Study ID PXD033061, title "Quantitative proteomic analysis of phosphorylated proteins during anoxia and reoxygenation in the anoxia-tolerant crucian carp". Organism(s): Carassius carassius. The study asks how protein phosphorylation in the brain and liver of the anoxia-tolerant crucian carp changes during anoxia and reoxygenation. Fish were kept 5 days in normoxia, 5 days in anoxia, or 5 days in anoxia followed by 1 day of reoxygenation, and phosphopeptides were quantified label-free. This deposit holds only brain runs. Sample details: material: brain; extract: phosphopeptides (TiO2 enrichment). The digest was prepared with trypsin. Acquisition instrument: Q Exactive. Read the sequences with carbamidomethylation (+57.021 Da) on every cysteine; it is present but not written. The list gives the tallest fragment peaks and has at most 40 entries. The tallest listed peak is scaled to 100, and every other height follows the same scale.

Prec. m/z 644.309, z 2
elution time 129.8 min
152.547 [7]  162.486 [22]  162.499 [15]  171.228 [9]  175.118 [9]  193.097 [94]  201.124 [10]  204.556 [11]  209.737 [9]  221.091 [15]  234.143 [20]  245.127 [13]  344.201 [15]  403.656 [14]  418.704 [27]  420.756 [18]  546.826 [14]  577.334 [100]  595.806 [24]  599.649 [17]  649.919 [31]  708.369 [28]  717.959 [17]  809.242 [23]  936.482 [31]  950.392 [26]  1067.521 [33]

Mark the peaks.
234.143: y2; 577.334: y5; 708.369: y6; 936.482: y8; 1067.521: y9; 221.091: b2; 193.097: a2; 245.127: internal-PF

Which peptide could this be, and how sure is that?
GYMDLMPFVSK
Confidence: 0.99

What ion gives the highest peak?
The signal at m/z 577.334 corresponds to y5, namely the last 5 residues (PFVSK), charge 1+.

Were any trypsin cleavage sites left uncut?
No missed sites.

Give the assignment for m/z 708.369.
Identity of m/z 708.369: y6 - the last 6 residues (MPFVSK), charge 1+.

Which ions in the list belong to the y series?
y2, y5, y6, y8 and y9.